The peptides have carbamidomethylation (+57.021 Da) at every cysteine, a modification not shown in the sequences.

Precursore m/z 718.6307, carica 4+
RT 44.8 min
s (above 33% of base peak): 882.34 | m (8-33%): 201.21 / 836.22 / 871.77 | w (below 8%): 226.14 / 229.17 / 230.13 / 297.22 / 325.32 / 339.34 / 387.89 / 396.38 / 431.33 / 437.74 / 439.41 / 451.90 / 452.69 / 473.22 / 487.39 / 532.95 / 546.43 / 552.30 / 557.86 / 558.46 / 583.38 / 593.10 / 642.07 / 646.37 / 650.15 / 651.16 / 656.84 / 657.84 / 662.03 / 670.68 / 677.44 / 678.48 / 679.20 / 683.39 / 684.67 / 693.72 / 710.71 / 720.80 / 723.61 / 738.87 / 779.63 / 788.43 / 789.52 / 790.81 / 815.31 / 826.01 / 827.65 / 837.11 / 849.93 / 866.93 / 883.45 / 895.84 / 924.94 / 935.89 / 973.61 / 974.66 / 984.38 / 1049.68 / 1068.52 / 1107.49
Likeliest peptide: VEPALRAPAPQAPQYRPAQGNLDAQGR - confident, 99%
Mods: none | Precursor error: +1.3 ppm | Share of listed intensity explained: 21% | Bonds covered: 6 of 26
Identified fragments: y4 = 431.33 | y13²⁺ = 723.61 | y15²⁺ = 836.22 | y16²⁺ = 871.77 | y23³⁺ = 826.01 | b2 = 229.17 | a2 = 201.21

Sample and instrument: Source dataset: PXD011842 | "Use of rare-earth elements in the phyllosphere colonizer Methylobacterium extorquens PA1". The origin of the sample is Methylorubrum extorquens PA1. Conditions of this sample: strain: PA1; material: bacterial cells. The protease here was trypsin. MS instrument: Orbitrap Fusion | fragmentation: HCD. Expect fragment mass errors of up to 0.5 m/z.